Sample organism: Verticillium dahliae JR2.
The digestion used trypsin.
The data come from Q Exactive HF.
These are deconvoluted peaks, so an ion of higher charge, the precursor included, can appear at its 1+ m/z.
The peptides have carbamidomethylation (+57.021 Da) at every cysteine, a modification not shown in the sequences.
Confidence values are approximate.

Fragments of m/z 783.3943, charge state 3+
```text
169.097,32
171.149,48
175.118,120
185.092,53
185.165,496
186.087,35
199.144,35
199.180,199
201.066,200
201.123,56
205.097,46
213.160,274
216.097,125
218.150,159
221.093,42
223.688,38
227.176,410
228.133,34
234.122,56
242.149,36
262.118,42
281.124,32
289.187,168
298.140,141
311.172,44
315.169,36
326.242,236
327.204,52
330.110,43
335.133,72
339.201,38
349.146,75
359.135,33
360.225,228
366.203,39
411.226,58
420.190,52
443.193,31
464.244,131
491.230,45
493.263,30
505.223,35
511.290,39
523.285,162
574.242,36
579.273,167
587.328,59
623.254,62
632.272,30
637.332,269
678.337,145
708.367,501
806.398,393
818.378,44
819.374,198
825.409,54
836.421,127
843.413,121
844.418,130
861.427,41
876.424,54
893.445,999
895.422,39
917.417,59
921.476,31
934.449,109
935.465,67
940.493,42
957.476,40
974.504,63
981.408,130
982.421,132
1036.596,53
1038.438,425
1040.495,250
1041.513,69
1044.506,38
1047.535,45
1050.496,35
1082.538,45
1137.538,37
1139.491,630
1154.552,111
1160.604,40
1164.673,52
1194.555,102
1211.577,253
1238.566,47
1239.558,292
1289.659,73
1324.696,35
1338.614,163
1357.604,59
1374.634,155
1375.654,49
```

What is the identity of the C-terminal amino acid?
Lysine [K].

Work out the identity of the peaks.
218.150 y2 +AK
289.187 y3 +A
360.225 y4 +A
523.285 y5 +Y
637.332 y6 +N
708.367 y7 +A
836.421 y8 +Q
893.445 y9 +G
1040.495 y10 +F
1154.552 y11 +N
1211.577 y12 +G
1374.634 y13 +Y
213.160 b2 +VI
327.204 b3 +N
861.427 b9
974.504 b10 +I
201.123 y2-NH3
876.424 y9-NH3
1137.538 y11-NH3
1194.555 y12-NH3
1357.604 y13-NH3
411.226 b4-NH3
511.290 b5-H2O
843.413 b9-H2O
844.418 b9-NH3
957.476 b10-NH3
185.165 a2
186.087 int GQ
205.097 int FG
216.097 int NT
221.093 int YG
228.133 int IN
234.122 int NF-CO
262.118 int NF
335.133 int YGN

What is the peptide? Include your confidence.
VINTTSTSGIYGNFGQANYAAAK
Estimated confidence: very likely, 90%
Also possible: none close

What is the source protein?
Peroxisomal hydratase-dehydrogenase-epimerase (BJF96_g2464, A0A2J8FHK8), residues 439 to 461.